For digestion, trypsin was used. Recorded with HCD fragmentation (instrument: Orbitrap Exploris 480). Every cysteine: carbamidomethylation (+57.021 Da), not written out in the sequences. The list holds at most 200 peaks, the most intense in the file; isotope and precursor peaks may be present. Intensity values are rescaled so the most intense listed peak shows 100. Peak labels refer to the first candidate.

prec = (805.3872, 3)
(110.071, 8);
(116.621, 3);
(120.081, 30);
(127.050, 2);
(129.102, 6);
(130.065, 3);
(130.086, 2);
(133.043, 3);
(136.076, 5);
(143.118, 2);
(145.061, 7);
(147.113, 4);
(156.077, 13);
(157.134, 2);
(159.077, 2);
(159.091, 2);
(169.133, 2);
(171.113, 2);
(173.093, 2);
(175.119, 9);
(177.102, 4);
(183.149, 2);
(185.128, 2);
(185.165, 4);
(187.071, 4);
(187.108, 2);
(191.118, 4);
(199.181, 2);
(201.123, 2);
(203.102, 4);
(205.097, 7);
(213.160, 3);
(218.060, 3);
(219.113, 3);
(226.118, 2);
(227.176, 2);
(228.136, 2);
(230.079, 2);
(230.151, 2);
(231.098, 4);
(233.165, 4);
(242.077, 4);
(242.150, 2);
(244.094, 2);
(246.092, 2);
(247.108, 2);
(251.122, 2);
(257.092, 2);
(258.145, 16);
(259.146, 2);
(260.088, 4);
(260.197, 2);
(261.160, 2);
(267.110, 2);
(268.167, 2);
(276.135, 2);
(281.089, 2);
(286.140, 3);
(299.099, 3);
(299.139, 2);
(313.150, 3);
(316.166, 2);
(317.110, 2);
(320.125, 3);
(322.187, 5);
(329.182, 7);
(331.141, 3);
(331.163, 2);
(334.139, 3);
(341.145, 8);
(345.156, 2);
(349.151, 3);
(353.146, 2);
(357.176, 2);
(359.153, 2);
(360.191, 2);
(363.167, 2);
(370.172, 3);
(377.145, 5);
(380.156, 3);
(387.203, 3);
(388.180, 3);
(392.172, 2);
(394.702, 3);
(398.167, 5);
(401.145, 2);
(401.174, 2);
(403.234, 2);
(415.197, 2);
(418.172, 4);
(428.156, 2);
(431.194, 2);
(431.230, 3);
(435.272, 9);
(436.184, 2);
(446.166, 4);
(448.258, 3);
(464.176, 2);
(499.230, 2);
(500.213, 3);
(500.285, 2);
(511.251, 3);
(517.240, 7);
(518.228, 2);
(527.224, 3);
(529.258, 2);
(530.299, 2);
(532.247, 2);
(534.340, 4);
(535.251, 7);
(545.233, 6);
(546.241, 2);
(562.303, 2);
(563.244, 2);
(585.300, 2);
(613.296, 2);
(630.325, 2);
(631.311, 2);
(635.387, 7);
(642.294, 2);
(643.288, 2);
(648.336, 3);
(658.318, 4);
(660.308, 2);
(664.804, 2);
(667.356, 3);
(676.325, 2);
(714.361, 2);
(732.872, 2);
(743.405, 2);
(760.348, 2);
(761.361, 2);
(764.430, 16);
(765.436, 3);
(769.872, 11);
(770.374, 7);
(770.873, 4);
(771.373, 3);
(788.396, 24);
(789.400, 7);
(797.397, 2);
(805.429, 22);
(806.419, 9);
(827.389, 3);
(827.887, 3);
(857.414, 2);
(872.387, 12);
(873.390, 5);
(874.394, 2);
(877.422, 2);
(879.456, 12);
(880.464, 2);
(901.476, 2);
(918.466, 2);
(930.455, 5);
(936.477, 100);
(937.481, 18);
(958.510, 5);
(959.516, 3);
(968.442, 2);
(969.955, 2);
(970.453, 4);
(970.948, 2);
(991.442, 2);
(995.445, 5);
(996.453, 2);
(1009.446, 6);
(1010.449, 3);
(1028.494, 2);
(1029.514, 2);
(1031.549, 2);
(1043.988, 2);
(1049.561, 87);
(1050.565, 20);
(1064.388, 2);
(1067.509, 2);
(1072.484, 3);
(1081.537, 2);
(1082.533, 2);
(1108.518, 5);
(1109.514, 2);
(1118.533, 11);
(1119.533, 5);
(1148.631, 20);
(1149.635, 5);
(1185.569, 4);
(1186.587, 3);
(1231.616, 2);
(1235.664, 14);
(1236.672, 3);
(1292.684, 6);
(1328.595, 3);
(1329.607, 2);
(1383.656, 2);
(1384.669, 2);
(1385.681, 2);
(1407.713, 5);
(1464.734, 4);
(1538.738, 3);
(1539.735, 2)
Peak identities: 156.077 y1, 532.247 y4, 660.308 y5, 872.387 y7, 1009.446 y8, 1108.518 y9, 1328.595 y11, 664.804 y11^2, 1538.738 y13, 769.872 y13^2, 827.389 y14^2, 969.955 y17^2, 145.061 b2, 258.145 b3, 329.182 b4, 267.110 y2-NH3, 642.294 y5-H2O, 643.288 y5-NH3, 991.442 y8-H2O, 761.361 y13-NH3^2, 127.050 b2-H2O, 230.151 a3, 110.071 Imm-H, 120.081 Imm-F, 136.076 Imm-Y, 259.146 b3 M+1, 770.374 y13^2 M+1, 770.873 y13^2 M+2, 771.373 y13^2 M+3, 827.887 y14^2 M+1, 873.390 y7 M+1, 874.394 y7 M+2, 970.453 y17^2 M+1, 970.948 y17^2 M+2, 1010.449 y8 M+1, 1109.514 y9 M+1, 1329.607 y11 M+1, 1539.735 y13 M+1
Possible sequences:
1. SGIAFGEVDPLGYVHPDQFTQH | secure
Modifications: none
Formula: C110H156N28O34
Monoisotopic mass: 2413.1339 Da
Error: +2.4 ppm
Explained intensity: 19%
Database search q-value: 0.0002
Precursor neutral mass: 2413.140 Da
Cleavage: one end was not made by the enzyme